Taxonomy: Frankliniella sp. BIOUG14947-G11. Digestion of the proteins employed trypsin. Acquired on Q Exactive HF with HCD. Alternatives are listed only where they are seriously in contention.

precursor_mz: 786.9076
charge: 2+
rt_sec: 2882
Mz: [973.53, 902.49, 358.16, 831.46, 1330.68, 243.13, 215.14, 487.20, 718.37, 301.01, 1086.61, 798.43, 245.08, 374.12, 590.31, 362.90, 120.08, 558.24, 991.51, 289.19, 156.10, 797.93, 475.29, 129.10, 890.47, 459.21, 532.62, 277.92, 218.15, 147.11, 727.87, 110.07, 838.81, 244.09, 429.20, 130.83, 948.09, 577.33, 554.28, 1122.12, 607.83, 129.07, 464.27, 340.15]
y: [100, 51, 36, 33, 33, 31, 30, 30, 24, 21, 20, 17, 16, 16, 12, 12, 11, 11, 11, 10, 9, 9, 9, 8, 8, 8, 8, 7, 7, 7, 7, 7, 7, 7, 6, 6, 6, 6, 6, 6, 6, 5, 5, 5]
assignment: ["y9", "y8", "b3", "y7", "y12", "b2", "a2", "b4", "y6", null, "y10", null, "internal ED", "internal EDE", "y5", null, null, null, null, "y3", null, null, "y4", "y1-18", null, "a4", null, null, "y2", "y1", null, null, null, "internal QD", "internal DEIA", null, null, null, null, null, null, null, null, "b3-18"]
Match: IEDEIAALQDK(cm)AAK
Estimated confidence: likely, 75%
Other possibilities: none
Precursor neutral mass: 1571.801 Da